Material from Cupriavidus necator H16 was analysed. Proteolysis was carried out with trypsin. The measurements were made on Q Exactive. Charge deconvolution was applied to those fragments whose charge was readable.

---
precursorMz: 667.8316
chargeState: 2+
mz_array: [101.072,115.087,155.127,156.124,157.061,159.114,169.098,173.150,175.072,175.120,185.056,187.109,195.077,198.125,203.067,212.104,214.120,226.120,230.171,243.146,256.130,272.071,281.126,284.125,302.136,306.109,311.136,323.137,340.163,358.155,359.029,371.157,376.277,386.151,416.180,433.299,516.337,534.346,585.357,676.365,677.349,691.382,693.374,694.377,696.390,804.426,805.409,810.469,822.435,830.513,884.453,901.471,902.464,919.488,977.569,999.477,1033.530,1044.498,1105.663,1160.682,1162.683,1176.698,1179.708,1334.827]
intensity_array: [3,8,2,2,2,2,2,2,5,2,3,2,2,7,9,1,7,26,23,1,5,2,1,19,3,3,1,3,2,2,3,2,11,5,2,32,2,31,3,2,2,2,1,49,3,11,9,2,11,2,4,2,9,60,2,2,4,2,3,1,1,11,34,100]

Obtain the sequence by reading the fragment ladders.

With m/z 667.8316 and charge 2+, the precursor has a neutral mass of 1333.649 Da.

From the C-terminus, the y series, with water plus one proton (19.018) as its origin:
y1 376.277: +357.259 = K(+229.16)
y2 433.299: +57.022 = G
y3 534.346: +101.047 = T
y4 694.377: +160.031 = C(+57.02)
y5 822.435: +128.058 = Q
y6 919.488: +97.053 = P
y7 1033.530: +114.042 = N
What remains between the final y ion and the whole peptide (MH+)? 301.13 = a gap that could be D + W

Start at 1.007 (a proton) and follow the b series from the N-terminus:
b2 203.067: +202.060 = a gap that could be A + M, or D + S
b3 302.136: +99.069 = V
b4 416.180: +114.044 = N

Together the steps give [202.060 Da]VNPQC(cam)TGK(tmt), with each open stretch written as its mass.

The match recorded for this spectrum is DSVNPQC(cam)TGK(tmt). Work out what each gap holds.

DS accounts for the 202.060 gap (calc. 202.059).
The peptide's calculated mass is 1333.650 Da.

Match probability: 0.99
Assigned peaks:
- immonium Q, 101.072
- SV-CO internal, 159.114
- SV-H2O internal, 169.098
- a2, 175.072
- b2-H2O, 185.056
- SV internal, 187.109
- PQ-CO internal, 198.125
- b2, 203.067
- NP internal, 212.104
- VN internal, 214.120
- PQ internal, 226.120
- tag ion, 230.171
- b3-H2O, 284.125
- b3, 302.136
- NPQ internal, 340.163
- y1, 376.277
- PQC(cam) internal, 386.151
- b4, 416.180
- y2, 433.299
- y3-H2O, 516.337
- y3, 534.346
- y4-H2O, 676.365
- y4-NH3, 677.349
- y4, 694.377
- y5-H2O, 804.426
- y5-NH3, 805.409
- y5, 822.435
- y6-H2O, 901.471
- y6-NH3, 902.464
- y6, 919.488
- y7, 1033.530